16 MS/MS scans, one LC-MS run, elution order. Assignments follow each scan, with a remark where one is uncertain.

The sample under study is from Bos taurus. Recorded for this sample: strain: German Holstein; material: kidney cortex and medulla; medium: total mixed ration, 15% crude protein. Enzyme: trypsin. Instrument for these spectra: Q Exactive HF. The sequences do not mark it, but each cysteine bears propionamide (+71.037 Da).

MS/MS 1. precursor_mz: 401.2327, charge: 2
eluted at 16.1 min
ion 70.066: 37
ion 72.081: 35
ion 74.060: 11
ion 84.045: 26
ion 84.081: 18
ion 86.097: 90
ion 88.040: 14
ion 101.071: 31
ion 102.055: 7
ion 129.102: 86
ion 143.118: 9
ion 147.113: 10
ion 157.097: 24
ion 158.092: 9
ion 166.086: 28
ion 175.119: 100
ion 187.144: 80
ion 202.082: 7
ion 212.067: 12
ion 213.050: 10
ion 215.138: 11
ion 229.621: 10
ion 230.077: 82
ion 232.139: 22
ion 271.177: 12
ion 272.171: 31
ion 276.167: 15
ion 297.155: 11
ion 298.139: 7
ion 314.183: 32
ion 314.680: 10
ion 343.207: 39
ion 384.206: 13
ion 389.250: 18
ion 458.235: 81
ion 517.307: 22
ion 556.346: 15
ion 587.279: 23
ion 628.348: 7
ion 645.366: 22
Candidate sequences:
  GVQQLTR, probability 0.85
PTMs: none; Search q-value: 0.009; Organism: Bos taurus
Marked peaks:
| m/z | ion |
|---|---|
| 175.119 | y1 |
| 276.167 | y2 |
| 389.250 | y3 |
| 517.307 | y4 |
| 645.366 | y5 |
| 157.097 | b2 |
| 158.092 | y1-NH3 |
| 314.183 | y5-H2O^2 |
| 129.102 | a2 |
| 187.144 | int(LT-CO) |
| 215.138 | int(LT) |
| 72.081 | immonium V |
| 74.060 | immonium T |
| 84.045 | immonium Q-NH3 |
| 86.097 | immonium L/I |
| 101.071 | immonium Q |

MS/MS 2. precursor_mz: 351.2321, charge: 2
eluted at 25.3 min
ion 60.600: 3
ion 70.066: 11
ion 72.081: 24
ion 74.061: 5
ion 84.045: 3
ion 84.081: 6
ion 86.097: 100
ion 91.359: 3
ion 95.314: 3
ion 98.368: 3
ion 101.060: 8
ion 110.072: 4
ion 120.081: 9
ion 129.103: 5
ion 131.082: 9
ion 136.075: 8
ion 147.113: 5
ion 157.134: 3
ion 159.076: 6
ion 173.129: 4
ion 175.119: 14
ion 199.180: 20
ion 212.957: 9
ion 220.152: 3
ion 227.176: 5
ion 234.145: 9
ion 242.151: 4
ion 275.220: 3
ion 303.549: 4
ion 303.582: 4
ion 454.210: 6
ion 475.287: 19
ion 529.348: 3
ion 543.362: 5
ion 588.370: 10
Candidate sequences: not identified

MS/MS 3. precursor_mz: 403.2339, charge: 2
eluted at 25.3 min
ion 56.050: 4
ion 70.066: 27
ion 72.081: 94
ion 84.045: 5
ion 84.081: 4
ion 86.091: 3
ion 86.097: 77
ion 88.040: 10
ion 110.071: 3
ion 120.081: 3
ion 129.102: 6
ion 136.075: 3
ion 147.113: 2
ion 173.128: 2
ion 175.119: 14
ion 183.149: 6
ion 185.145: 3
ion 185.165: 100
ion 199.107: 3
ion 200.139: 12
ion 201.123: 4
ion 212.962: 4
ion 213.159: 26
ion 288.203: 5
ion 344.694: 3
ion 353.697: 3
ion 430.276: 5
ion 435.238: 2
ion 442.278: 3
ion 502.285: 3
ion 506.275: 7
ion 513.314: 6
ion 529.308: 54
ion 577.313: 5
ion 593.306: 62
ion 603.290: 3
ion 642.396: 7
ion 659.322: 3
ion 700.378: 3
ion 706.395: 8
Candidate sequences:
  VLTGM(ox)LR, probability 0.70
Marked peaks:
| m/z | ion |
|---|---|
| 175.119 | y1 |
| 288.203 | y2 |
| 435.238 | y3 |
| 593.306 | y5 |
| 706.395 | y6 |
| 353.697 | y6^2 |
| 213.159 | b2 |
| 529.308 | y5-CH4SO |
| 642.396 | y6-CH4SO |
| 344.694 | y6-H2O^2 |
| 185.165 | a2 |
| 72.081 | immonium V |
| 86.097 | immonium L/I |

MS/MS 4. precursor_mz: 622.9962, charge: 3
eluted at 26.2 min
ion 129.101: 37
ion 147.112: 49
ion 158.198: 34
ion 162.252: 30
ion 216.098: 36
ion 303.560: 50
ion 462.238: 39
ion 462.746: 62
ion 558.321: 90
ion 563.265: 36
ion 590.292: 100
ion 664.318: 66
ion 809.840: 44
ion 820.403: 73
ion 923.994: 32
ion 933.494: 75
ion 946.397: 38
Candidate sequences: unassigned

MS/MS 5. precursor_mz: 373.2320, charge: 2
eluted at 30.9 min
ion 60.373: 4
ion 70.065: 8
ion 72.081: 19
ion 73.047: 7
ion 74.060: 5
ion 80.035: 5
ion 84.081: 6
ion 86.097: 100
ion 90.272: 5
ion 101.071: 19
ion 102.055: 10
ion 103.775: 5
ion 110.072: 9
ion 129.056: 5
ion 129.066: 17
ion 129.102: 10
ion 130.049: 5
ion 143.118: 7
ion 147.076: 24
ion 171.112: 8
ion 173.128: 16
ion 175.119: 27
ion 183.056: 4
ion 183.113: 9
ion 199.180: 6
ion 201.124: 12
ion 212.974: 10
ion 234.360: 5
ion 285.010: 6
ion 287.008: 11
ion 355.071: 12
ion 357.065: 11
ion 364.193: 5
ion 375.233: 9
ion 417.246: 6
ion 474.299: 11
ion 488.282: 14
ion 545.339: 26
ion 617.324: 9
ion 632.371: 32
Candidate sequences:
  LSAVSLR, probability 0.85
PTMs: none; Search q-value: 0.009; Organism: Bos taurus
Marked peaks:
| m/z | ion |
|---|---|
| 175.119 | y1 |
| 375.233 | y3 |
| 474.299 | y4 |
| 545.339 | y5 |
| 632.371 | y6 |
| 201.124 | b2 |
| 183.113 | b2-H2O |
| 173.128 | a2 |
| 143.118 | int(AV-CO) |
| 171.112 | int(AV) |
| 72.081 | immonium V |
| 86.097 | immonium L/I |

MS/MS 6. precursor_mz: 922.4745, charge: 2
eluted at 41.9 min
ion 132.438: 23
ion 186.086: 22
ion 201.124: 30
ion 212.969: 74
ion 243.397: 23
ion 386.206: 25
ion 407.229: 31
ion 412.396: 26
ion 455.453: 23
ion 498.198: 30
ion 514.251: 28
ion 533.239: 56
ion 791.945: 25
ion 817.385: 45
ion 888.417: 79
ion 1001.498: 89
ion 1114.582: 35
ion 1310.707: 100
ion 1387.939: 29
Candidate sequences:
  ETISAIDSSPKENTPVR, probability 0.40
Marked peaks:
| m/z | ion |
|---|---|
| 1114.582 | y10 |
| 817.385 | b8 |
| 1001.498 | b10 |

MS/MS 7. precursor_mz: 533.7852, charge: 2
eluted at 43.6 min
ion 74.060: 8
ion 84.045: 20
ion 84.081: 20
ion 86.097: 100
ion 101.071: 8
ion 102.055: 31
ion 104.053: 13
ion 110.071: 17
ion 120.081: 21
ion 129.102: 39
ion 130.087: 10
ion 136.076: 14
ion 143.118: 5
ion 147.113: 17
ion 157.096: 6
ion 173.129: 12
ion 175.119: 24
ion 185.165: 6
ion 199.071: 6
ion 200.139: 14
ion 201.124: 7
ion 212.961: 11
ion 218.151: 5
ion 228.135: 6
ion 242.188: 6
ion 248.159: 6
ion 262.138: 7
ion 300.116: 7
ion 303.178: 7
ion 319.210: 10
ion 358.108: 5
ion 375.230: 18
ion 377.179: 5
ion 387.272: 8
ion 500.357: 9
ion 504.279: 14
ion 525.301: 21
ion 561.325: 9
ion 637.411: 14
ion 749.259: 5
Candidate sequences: unknown

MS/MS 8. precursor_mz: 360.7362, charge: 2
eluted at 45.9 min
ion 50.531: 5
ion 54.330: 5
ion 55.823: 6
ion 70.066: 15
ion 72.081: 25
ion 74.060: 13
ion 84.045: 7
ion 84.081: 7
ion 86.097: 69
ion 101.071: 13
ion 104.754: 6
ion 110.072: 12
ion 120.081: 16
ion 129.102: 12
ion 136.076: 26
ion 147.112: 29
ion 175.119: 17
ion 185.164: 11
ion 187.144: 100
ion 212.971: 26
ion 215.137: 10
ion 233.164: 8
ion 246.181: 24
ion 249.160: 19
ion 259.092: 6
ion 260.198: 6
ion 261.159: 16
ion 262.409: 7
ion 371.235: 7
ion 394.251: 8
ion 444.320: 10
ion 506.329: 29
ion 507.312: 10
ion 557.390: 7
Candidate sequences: not identified

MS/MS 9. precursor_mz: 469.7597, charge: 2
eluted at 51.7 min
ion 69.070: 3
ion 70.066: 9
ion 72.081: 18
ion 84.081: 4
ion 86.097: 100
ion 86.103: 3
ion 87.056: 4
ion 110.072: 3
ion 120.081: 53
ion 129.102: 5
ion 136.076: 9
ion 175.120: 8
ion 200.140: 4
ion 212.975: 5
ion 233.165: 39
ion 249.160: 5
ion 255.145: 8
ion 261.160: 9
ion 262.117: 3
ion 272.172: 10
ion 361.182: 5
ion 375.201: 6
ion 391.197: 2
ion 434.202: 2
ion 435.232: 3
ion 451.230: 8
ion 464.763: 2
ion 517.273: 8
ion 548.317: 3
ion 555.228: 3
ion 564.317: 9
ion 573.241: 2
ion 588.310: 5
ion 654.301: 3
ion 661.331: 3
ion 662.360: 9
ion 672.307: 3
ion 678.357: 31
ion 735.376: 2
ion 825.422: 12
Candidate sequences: no peptide assigned

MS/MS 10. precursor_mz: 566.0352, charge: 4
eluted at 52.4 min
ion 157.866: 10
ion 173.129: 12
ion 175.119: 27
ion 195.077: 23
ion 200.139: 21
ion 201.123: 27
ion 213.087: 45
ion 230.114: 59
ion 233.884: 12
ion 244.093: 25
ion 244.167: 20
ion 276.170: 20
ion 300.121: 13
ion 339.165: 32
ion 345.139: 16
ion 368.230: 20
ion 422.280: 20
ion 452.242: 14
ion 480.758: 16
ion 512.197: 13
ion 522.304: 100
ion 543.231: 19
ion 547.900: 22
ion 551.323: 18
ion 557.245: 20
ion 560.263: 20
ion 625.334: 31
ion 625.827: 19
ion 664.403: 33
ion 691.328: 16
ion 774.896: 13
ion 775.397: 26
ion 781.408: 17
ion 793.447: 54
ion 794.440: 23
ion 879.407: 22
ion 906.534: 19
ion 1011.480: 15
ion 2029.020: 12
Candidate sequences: no peptide assigned

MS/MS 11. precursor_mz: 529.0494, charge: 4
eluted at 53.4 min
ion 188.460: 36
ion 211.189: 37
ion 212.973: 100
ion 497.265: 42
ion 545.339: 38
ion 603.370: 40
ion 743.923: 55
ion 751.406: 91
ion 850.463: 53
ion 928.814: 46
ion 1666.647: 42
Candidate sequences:
  NLAEKAPALVNAAVTYSKPR, probability 0.60
Marked peaks:
| m/z | ion |
|---|---|
| 751.406 | y6 |
| 850.463 | y7 |
| 743.923 | y14^2 |

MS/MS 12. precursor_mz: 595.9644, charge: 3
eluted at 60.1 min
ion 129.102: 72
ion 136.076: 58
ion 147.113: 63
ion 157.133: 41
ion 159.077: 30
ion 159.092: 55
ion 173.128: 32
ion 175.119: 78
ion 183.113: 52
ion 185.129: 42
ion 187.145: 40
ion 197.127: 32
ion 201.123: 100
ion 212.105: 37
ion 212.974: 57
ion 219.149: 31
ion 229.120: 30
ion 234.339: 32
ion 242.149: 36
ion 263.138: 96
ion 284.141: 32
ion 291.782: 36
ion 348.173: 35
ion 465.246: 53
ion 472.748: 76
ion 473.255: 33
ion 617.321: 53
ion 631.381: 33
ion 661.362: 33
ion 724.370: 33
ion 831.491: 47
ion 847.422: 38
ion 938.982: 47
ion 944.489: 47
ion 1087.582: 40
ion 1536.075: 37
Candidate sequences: no reliable match

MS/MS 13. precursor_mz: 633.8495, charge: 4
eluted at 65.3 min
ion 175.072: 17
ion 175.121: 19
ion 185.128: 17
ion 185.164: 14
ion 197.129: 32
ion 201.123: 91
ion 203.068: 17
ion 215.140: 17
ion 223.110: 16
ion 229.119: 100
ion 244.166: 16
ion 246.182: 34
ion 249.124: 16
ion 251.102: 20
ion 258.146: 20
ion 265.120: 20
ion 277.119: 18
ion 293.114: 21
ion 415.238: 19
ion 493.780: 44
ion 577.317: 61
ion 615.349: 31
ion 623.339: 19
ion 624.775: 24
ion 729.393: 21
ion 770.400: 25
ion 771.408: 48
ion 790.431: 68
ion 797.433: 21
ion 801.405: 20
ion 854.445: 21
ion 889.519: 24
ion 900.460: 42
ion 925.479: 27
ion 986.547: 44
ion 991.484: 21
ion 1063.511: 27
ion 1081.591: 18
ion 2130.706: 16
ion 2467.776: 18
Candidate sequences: unassigned

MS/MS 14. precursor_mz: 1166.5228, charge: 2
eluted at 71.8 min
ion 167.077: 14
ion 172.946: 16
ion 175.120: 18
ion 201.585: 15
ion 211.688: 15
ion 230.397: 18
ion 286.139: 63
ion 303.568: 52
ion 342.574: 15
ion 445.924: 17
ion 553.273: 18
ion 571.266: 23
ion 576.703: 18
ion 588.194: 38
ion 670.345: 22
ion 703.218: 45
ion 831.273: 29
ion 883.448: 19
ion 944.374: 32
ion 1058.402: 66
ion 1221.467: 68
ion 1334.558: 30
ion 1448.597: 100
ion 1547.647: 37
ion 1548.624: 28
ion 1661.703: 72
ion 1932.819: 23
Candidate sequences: no confident match

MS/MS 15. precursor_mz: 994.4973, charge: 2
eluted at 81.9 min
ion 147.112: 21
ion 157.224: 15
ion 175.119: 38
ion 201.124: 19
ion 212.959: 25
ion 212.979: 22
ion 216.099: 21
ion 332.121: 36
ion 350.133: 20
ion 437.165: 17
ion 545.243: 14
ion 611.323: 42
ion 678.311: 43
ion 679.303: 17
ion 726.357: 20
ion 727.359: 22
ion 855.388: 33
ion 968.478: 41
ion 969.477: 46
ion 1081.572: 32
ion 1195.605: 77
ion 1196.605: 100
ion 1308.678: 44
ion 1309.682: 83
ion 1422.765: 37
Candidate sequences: unidentified

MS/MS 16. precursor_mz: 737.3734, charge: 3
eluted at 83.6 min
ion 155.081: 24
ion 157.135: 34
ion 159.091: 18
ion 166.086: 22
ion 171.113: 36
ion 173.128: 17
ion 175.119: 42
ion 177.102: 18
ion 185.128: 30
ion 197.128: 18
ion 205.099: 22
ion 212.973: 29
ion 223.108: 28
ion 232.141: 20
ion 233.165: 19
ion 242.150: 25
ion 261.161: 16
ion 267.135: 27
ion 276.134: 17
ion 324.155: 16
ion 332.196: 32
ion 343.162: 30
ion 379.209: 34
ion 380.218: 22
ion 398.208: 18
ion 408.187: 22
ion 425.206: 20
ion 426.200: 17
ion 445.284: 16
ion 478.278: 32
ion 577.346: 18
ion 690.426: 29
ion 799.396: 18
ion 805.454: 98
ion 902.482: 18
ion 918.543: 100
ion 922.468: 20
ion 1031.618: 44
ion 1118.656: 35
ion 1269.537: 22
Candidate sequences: no peptide assigned